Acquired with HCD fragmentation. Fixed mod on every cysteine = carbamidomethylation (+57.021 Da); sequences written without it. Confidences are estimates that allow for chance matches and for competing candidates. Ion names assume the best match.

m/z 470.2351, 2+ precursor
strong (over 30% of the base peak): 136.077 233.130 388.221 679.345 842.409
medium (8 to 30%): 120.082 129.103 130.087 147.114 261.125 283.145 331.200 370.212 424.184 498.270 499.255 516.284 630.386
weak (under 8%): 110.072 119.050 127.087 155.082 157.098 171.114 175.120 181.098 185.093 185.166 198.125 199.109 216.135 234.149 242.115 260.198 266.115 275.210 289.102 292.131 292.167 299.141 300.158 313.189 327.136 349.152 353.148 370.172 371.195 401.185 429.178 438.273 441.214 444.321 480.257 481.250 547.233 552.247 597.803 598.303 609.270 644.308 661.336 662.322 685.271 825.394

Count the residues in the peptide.
8 amino acid residues.

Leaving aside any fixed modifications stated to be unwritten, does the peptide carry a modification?
None.

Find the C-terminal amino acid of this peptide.
Lysine, K.

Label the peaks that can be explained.
147.114  y1 +K
234.149  y2 +S
331.200  y3 +P
388.221  y4 +G
516.284  y5 +Q
679.345  y6 +Y
842.409  y7 +Y
261.125  b2 +PY
552.247  b4 +YQ
609.270  b5 +G
129.103  y1-H2O
130.087  y1-NH3
216.135  y2-H2O
313.189  y3-H2O
370.212  y4-H2O
371.195  y4-NH3
498.270  y5-H2O
499.255  y5-NH3
661.336  y6-H2O
662.322  y6-NH3
233.130  a2
127.087  int(GP-CO)
155.082  int(GP)
157.098  int(PS-CO)
185.093  int(PS)
242.115  int(GPS)
292.131  int(YQ)
299.141  int(YY-CO)
327.136  int(YY)
349.152  int(YQG)
370.172  int(QGPS)
136.077  immonium Y

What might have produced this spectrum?
PYYQGPSK 0.99

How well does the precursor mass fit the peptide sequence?
The error is +6.2 ppm, given a calculated m/z of 470.2322.